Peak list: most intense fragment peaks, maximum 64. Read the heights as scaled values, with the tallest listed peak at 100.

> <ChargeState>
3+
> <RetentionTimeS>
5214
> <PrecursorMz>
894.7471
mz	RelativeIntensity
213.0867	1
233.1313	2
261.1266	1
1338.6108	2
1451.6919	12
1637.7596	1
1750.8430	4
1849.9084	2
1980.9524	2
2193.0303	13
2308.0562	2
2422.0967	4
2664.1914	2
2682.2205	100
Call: M(ox)LNDPDMVLADPATEDTFRMDRL (very likely)
Formula: C112H180N30O40S3; Calculated mass: 2681.2135 Da; Precursor error: +2.2 ppm; Protein match: CREB-regulated transcription coactivator 1 (CRTC1, Q6UUV9); Location: 612-634; Species: Homo sapiens; Precursor neutral mass: 2681.219 Da; Stretches of unproven order: M1-L2, P5-D6, A10-D11, P12-L23
Ion assignments:
  233.13 a2
  261.13 b2
  1451.69 y12
  1637.76 y14
  1750.84 y15
  1849.91 y16
  1980.95 y17
  2193.03 y19
  2308.06 y20
  2422.10 y21
  2682.22 prec

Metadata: The sample was prepared from Homo sapiens. The study characterises the HLA class I immunopeptidome of an Ewing sarcoma cell line expressing HLA-A*02:01 to find presented epitopes of the tumour-associated antigen LOXHD1. Cells were analysed before and after interferon gamma exposure, and the eluted peptides were fractionated into pools before LC-MS. Conditions of this sample: run type: fraction series; strain: SK-N-MC expressing HLA-A*02:01; material: cells; health: Ewing sarcoma; treatment: untreated; extract: HLA class I peptides (bb7.2 immunoprecipitation); fraction: 7. Which protease was used? None; the peptides were measured undigested. Instrument: Orbitrap Fusion.